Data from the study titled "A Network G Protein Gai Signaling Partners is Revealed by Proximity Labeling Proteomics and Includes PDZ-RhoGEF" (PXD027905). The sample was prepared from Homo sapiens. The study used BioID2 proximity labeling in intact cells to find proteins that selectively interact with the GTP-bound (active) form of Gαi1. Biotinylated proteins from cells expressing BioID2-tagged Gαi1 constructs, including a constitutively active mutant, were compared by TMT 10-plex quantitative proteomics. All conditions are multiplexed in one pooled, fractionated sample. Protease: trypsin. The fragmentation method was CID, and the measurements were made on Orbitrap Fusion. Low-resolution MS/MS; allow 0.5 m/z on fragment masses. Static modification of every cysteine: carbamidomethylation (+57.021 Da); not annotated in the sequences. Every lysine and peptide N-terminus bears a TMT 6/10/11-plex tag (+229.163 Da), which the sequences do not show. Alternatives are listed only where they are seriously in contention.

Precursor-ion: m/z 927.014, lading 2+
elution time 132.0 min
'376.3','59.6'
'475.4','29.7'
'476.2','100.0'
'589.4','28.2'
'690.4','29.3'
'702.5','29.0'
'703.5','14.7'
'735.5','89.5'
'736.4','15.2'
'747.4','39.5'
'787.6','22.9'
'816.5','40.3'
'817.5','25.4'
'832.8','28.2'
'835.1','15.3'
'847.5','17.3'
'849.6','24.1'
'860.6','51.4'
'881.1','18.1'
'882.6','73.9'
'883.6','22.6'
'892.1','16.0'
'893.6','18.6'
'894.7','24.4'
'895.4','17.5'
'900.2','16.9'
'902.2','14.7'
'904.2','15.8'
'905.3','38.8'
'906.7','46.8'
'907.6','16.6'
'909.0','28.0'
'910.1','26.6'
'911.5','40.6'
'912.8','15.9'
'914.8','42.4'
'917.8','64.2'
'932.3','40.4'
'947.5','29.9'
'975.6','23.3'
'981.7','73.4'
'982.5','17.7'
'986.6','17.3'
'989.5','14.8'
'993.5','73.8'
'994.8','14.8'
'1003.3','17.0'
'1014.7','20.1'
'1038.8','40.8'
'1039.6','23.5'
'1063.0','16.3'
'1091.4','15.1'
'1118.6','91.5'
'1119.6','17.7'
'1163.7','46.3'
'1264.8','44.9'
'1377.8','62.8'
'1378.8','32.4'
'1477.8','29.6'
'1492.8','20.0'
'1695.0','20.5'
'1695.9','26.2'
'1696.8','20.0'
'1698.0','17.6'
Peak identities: y(1) +K = 376.3, y(2) +V = 475.4, y(4) +PY = 735.5, y(5) +N = 849.6, y(6) +G = 906.7, y(7) +S = 993.5, y(9) +GL = 1163.7, y(10) +T = 1264.8, y(11) +I = 1377.8, y(12) +D = 1492.8, b(2) +MD = 476.2, b(3) +I = 589.4, b(4) +T = 690.4, b(5) +G = 747.4, b(6) +L = 860.6, b(7) +S = 947.5, b(9) +GN = 1118.6, b(12) +PYV = 1477.8, y(7)-H2O = 975.6, b(8)-H2O = 986.6, precursor-H2O 2+ = 917.8, y(4) M+1 = 736.4, y(6) M+1 = 907.6, b(9) M+1 = 1119.6
Shortlist:
* MDITGLSGNPYVK (prob. 0.99)
PTMs: only the fixed ones | Formula: C77[13C]8H139N17[15N]2O24S | Calculated mass: 1852.0170 Da | Bond coverage: 11 of 12 | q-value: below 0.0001 | Source protein: Synaptotagmin-11 (SYT11, Q9BT88) | Species: Homo sapiens | Measured neutral mass: 1852.013 Da | Residues whose order the peaks leave open: P10-Y11